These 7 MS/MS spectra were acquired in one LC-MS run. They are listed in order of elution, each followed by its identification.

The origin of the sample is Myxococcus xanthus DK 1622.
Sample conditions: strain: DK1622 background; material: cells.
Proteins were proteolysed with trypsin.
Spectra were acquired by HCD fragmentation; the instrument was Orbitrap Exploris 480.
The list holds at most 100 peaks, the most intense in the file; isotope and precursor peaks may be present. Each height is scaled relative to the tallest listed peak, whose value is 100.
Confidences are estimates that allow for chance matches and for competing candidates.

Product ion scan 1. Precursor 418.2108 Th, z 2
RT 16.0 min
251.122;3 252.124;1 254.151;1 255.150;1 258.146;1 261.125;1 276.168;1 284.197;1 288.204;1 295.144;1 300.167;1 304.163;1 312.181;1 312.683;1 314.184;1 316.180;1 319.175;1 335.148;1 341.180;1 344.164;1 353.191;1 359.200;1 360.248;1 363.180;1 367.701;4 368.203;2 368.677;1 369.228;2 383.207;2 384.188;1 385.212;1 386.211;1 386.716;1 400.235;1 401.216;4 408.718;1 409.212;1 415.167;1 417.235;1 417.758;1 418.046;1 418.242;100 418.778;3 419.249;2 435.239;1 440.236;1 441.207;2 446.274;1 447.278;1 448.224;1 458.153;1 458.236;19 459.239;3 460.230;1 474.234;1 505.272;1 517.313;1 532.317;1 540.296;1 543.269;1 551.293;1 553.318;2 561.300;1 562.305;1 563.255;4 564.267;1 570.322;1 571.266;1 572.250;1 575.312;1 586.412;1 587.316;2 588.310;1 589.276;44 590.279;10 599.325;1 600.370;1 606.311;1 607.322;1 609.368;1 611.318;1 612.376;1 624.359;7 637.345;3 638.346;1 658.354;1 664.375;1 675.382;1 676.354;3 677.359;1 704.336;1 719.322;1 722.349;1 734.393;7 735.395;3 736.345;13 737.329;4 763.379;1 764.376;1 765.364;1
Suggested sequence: VFMGPER
Posterior probability: 0.99
PTMs: none
Protein: ATP-dependent zinc metalloprotease FtsH (ftsH, Q1D491)
Location: 395-401
Neutral mass: 834.407 Da
Fragment matches:
y2 304.16
y3 401.22
y4 458.24
y5 589.28
y5²⁺ 295.14
y6 736.35
y6²⁺ 368.68
y3-H2O 383.21
y3-NH3 384.19
y4-NH3 441.21
y5-H2O 571.27
y5-NH3 572.25
y6-NH3 719.32
precursor-H2O²⁺ 409.21
int(MGPE) 415.17
y4 13C 459.24
y5 13C 590.28

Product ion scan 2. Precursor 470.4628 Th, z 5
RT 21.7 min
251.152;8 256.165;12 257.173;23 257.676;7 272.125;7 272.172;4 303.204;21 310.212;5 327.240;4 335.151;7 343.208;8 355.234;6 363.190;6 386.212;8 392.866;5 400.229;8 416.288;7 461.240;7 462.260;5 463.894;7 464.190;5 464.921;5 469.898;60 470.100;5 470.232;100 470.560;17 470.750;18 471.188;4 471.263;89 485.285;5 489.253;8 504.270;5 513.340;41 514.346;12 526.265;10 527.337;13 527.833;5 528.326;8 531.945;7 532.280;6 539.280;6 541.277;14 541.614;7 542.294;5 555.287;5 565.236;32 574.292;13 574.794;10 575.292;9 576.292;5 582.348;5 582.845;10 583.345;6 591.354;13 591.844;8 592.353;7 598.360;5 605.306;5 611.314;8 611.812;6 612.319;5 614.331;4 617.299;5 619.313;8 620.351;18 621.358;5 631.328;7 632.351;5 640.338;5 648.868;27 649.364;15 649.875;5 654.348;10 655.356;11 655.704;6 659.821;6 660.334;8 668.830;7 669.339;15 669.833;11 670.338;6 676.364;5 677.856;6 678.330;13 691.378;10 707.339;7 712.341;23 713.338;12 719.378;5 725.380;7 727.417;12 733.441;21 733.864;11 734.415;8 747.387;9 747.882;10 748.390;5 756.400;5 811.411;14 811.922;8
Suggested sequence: GVDLALHTHVNHAQQLTPLVGK
Posterior probability: 0.90
PTMs: none
Protein: L-lysine 2,3-aminomutase (MXAN_4699, Q1D3A8)
Location: 278-299
Neutral mass: 2347.278 Da
Fragment matches:
y3 303.20
y4 416.29
y5 513.34
y5²⁺ 257.17
y18³⁺ 655.36
b3 272.13
b14²⁺ 747.39
b15²⁺ 811.41
b15³⁺ 541.28
y7-H2O²⁺ 355.23
y5²⁺ 13C 257.68
y5 13C 514.35
b15³⁺ 13C 541.61
b14²⁺ 13C 747.88
b14²⁺ 13C2 748.39
Probably co-isolated: GVIHAAALITEC(+57.02)R/3 at m/z 470.92, with y2 335.15, y3 464.19, y4 565.24, b7 620.35, y5 678.33, b8 733.44

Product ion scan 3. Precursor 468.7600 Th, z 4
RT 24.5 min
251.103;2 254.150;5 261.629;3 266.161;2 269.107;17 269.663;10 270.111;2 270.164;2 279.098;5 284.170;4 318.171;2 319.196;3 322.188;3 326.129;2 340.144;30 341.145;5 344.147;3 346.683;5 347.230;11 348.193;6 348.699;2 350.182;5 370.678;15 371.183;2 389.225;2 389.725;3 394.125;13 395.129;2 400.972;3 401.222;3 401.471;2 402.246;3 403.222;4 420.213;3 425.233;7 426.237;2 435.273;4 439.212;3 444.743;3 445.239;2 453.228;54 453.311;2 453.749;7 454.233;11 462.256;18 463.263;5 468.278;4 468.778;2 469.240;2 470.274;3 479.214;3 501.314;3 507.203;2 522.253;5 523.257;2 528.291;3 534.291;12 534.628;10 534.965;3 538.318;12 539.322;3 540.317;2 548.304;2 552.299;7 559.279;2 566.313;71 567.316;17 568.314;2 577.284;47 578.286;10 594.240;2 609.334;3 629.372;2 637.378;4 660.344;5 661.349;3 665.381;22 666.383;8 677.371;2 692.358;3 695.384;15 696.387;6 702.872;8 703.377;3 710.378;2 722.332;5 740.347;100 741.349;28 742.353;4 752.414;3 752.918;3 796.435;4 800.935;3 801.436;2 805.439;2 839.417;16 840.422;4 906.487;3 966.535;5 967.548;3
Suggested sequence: ASIPVMGHLGLTPQSVHK
Posterior probability: 0.90
PTMs: none
Protein: 3-methyl-2-oxobutanoate hydroxymethyltransferase (panB, Q1DAN9)
Location: 132-149
Neutral mass: 1871.011 Da
Fragment matches:
y2 284.17
y6 695.38
y6²⁺ 348.19
y7 796.44
y9 966.54
y10²⁺ 540.32
y12³⁺ 425.23
y13²⁺ 702.87
y14²⁺ 752.41
y15²⁺ 800.94
y15³⁺ 534.29
y15⁴⁺ 400.97
b9 906.49
b9²⁺ 453.75
y2-H2O 266.16
y6-H2O 677.37
b3-H2O 254.15
b9-H2O²⁺ 444.74
y15⁴⁺ 13C 401.22
y15⁴⁺ 13C2 401.47
y15³⁺ 13C 534.63
y15³⁺ 13C2 534.97
y6 13C 696.39
y13²⁺ 13C 703.38
y14²⁺ 13C 752.92
y15²⁺ 13C 801.44
Probably co-isolated: MHALIVYDDLSK/3 at m/z 468.91, with b2 269.11, b3 340.14, y3 347.23, b4 453.23, y4 462.26, b5 566.31, y5 577.28, b6 665.38, y6 740.35, y7 839.42

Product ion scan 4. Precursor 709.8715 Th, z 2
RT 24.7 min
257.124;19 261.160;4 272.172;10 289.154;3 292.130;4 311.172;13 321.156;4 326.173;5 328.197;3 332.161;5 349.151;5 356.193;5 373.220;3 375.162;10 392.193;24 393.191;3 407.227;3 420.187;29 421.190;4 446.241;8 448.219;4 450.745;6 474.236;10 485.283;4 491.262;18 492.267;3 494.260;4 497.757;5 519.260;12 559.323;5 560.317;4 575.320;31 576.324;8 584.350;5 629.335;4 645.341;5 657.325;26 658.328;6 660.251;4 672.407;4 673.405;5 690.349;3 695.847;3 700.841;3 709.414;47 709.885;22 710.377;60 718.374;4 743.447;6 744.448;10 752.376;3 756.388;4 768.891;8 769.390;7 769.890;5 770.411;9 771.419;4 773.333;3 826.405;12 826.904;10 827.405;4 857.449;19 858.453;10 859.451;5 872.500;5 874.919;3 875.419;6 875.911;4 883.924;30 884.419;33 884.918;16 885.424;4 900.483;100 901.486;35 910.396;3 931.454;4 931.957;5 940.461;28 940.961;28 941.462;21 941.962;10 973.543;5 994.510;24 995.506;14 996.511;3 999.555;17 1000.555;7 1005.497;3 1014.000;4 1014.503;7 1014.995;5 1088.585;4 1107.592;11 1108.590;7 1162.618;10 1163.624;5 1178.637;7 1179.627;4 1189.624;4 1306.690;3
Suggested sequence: AGGAYVPLDPAYPK
Posterior probability: 0.99
PTMs: none
Protein: Non-ribosomal peptide synthase MxaA (MXAN_4525, Q1D3T0)
Location: 609-622
Neutral mass: 1417.728 Da
Fragment matches:
y3 407.23
y5 575.32
y6 690.35
y8 900.48
y8²⁺ 450.75
y9 999.56
y10 1162.62
b4 257.12
b5 420.19
b6 519.26
b9-H2O 826.41
b11-H2O 994.51
a5 392.19
a6 491.26
int(GAY) 292.13
int(PLD) 326.17
int(PAY) 332.16
int(GGAY) 349.15
int(PLDPA) 494.26
int(PLDPAY) 657.33
b5 13C 421.19
a6 13C 492.27
y5 13C 576.32
int(PLDPAY) 13C 658.33
b9-H2O 13C 827.41
y8 13C 901.49
b11-H2O 13C 995.51
b11-H2O 13C2 996.51
y9 13C 1000.56
y10 13C 1163.62
Probably co-isolated: VFIDDTEQALHSGEVNVPR/3 at m/z 709.36, with y2 272.17, y4 485.28, y5 584.35, y7 770.41, y8 857.45, y10 1107.59, y12 1306.69

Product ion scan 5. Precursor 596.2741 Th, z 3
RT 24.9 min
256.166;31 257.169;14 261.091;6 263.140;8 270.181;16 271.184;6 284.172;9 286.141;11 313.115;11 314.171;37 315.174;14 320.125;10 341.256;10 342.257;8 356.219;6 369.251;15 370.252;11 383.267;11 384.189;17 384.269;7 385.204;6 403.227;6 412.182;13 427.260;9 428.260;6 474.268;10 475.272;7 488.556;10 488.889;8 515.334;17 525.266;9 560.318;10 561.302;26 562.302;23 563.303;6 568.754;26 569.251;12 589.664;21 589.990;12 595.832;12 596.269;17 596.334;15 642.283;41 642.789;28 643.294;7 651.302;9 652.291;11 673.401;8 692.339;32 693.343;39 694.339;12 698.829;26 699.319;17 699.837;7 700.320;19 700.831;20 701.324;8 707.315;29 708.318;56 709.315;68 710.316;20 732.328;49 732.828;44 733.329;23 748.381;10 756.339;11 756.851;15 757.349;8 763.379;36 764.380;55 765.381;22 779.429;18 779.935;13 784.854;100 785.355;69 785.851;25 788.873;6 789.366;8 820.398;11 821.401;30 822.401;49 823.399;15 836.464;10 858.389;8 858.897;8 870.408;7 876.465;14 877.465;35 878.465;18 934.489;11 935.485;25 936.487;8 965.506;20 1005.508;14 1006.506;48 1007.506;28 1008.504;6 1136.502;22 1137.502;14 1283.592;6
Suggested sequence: AFGDLFGSEDQREGMK
Posterior probability: 0.99
PTMs: none
Protein: 3-hydroxybutyryl-CoA dehydratase (crt, Q1D5U2)
Location: 230-245
Neutral mass: 1785.800 Da
Fragment matches:
y6 748.38
y10 1136.50
y10²⁺ 568.75
y11 1283.59
y11²⁺ 642.28
y12²⁺ 698.83
y13²⁺ 756.34
y14²⁺ 784.85
y15²⁺ 858.39
b6 651.30
y10²⁺ 13C 569.25
y11²⁺ 13C 642.79
y11²⁺ 13C2 643.29
y14²⁺ 13C 785.36
y14²⁺ 13C2 785.85
y15²⁺ 13C 858.90
y10 13C 1137.50
Probably co-isolated: VGVLLGGMSAER/2 at m/z 594.82, with b3 256.17, b4 369.25, y7 707.32, y8 820.40

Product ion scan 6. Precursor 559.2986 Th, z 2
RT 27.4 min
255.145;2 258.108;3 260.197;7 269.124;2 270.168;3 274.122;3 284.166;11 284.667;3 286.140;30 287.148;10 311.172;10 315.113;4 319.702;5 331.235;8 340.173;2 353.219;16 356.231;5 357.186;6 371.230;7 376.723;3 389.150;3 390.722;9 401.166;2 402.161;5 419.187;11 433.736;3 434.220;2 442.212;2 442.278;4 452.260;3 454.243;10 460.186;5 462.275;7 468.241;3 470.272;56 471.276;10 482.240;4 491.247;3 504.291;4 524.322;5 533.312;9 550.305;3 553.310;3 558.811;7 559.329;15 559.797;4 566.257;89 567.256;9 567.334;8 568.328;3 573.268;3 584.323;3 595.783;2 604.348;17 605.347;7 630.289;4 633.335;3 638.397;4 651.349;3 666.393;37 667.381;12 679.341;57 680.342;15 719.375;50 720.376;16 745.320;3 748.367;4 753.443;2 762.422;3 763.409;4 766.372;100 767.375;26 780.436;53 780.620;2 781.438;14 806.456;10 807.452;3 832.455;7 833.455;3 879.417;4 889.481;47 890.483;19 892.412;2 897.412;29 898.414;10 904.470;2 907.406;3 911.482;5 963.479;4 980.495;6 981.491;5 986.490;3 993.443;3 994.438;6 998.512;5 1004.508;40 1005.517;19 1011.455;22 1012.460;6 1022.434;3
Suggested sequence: LDGLDAAMALK
Posterior probability: 0.99
PTMs: none
Protein: histidine kinase (MXAN_4640, Q1D3G7)
Location: 621-631
Neutral mass: 1116.583 Da
Fragment matches:
y2 260.20
y3 331.24
y4 462.28
y5 533.31
y6 604.35
y7 719.38
y8 832.46
y9 889.48
y10 1004.51
b3 286.14
y10-H2O 986.49
int(DAA) 258.11
int(AAM) 274.12
int(DAAM) 389.15
int(DGLD) 401.17
y6 13C 605.35
y7 13C 720.38
y8 13C 833.46
y9 13C 890.48
y10 13C 1005.52

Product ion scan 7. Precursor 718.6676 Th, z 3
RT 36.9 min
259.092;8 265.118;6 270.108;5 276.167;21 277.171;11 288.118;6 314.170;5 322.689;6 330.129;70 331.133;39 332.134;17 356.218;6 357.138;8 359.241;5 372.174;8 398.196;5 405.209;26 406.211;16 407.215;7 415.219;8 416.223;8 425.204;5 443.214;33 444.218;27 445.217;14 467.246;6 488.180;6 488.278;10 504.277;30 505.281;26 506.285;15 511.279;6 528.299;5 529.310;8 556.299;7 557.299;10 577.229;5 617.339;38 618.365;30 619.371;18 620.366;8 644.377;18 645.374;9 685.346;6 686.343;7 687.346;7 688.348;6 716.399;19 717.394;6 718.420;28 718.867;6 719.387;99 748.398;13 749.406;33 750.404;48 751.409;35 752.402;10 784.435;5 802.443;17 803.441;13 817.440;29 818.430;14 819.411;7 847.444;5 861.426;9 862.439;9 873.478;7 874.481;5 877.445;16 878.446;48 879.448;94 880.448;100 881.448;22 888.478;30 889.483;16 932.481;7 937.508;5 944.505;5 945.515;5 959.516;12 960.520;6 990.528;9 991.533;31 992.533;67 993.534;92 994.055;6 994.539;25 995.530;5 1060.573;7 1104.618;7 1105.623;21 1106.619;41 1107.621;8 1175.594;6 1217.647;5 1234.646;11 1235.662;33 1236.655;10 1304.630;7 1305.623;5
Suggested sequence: DATSMASSVEDTAATVEELAR
Posterior probability: 0.90
PTMs: none
Protein: Methyl-accepting chemotaxis protein (MXAN_6962, Q1CWZ6)
Location: 199-219
Neutral mass: 2152.981 Da
Fragment matches:
y3 359.24
y4 488.28
y6 716.40
y7 817.44
y8 888.48
y9 959.52
y10 1060.57
y11 1175.59
y12 1304.63
b3 288.12
b6 577.23
b3-H2O 270.11
b4-H2O 357.14
b5-H2O 488.18
y8 13C 889.48
y9 13C 960.52
y12 13C 1305.62